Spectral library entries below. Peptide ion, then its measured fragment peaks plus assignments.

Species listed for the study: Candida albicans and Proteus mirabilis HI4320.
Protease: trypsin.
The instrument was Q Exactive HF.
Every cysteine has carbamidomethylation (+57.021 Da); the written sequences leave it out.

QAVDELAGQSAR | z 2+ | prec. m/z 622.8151
120.0808[5.78]
127.0869[6.20]
129.0663[5.20] "int(AG)"
129.1025[23.23]
130.0864[10.33]
136.0759[12.34]
143.1183[4.76]
147.1130[24.68]
154.0976[43.02]
155.0816[40.97]
158.0929[12.49] "y1-NH3"
171.1488[6.08]
172.1081[39.92] "a2"
175.1190[39.75] "y1"
182.0926[59.57] "b2-H2O"
183.0767[11.24] "b2-NH3"
185.0556[4.69]
187.1081[4.54] "int(VD-CO)"
187.1443[8.94]
200.1032[35.96] "b2"
215.1022[16.81] "int(VD)"
215.1382[7.64]
217.0813[7.21] "int(DE-CO)"
229.1311[5.76] "y2-NH3"
235.1443[18.37]
236.1400[6.70]
245.0768[50.34] "int(DE)"
246.1563[8.16] "y2"
254.1497[15.50]
260.1972[16.97]
263.1394[22.38]
281.1603[16.70] "b3-H2O"
282.1439[26.54] "b3-NH3"
299.1711[15.81] "b3"
316.1610[11.78] "y3-NH3"
326.1418[6.52]
333.1881[13.46] "y3"
344.1477[15.72] "int(VDE)"
346.1773[21.95]
351.1665[9.92]
358.1616[11.51] "int(DEL)"
361.2444[35.08]
364.1871[25.39]
369.1763[5.16]
396.1879[25.34] "b4-H2O"
397.1727[26.54] "b4-NH3"
459.2609[4.41]
461.2442[7.64] "y4"
501.2402[7.73] "y5-NH3"
518.2690[65.77] "y5"
525.2310[9.50] "b5-H2O"
526.2186[8.34] "b5-NH3"
572.2822[6.36] "y6-NH3"
589.3060[100.00] "y6"
605.3553[4.56]
613.8116[5.85] "p-H2O++"
702.3901[61.72] "y7"
813.4222[9.88] "y8-H2O"
831.4329[47.53] "y8"
929.4384[5.08] "y9-NH3"
946.4601[63.13] "y9"
1045.5291[40.01] "y10"
1116.5734[9.36] "y11"
1117.5618[5.68]
Probability correct: 99%

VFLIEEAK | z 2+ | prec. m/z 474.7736
120.0811[100.00] "imm(F)"
129.1024[18.13] "y1-H2O"
130.0658[1.58]
130.0865[10.38] "y1-NH3"
136.0760[5.04]
141.1025[4.29]
143.1184[2.76]
147.1130[15.54] "y1"
155.0819[2.44]
157.1339[2.22]
169.0977[5.86]
171.1129[3.16]
175.1194[4.89]
185.1295[1.40]
185.1656[3.98]
197.1287[3.19]
199.1806[13.04] "int(LI-CO)"
200.1400[5.52] "y2-H2O"
201.0874[1.59] "int(EA)"
215.1401[4.08] "int(IE-CO)"
218.1502[21.58] "y2"
219.1494[39.06] "a2"
227.1749[10.49] "int(LI)"
233.1652[8.06] "int(FL-CO)"
235.1072[1.29]
241.0812[2.55] "int(EE-H2O)"
243.1332[9.88] "int(IE)"
246.1554[2.48]
247.1441[12.21] "b2"
259.0920[6.84] "int(EE)"
261.1602[7.53] "int(FL)"
268.1658[2.57]
276.1336[1.41]
277.1177[1.53]
302.8359[1.71]
312.1193[2.47] "int(EEA-H2O)"
319.1217[3.27]
329.1823[13.31] "y3-H2O"
330.1306[5.66] "int(EEA)"
347.1919[8.98] "y3"
356.2198[4.42] "int(LIE)"
372.1788[7.73] "int(IEE)"
372.2255[1.59]
390.2013[2.21]
396.8091[1.52]
420.2225[2.67]
440.2179[2.17]
443.2147[2.95] "int(IEEA)"
458.2249[8.23] "y4-H2O"
477.2426[2.53]
485.2595[2.42] "int(LIEE)"
488.2176[1.85]
503.2806[1.86]
519.2925[2.94]
555.2468[1.88]
581.3326[1.48]
589.3183[11.37] "y5"
656.3456[2.38]
702.4046[15.55] "y6"
842.4564[2.71]
849.4658[3.65] "y7"
Probability correct: 99%

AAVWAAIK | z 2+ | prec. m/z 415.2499
120.0808[71.63]
127.0873[23.10]
129.1022[47.78] "y1-H2O"
130.0655[25.29]
130.0862[38.35] "y1-NH3"
136.0763[17.10]
143.0816[52.05] "b2"
143.1181[52.54]
144.0824[12.14]
145.9225[12.44]
147.1127[100.00] "y1"
152.5919[12.15]
157.1333[20.14]
159.0919[36.72] "imm(W)"
173.1279[13.71]
185.1287[18.58]
186.0884[13.83]
201.1232[33.81]
207.1129[50.39]
218.5093[16.54]
221.1296[15.16]
231.8160[13.21]
236.2682[14.00]
247.5453[12.56]
248.1587[17.09]
249.1230[24.88]
258.1236[56.45]
258.1524[11.77]
260.1965[61.43] "y2"
286.1548[43.58]
302.8214[32.47]
329.1602[81.35] "int(WAA)"
331.2335[38.38] "y3"
357.1918[56.25] "int(AVW)"
402.2702[40.43] "y4"
428.2279[24.98] "b4"
588.3527[46.48] "y5"
707.0192[13.40]
Probability correct: 99%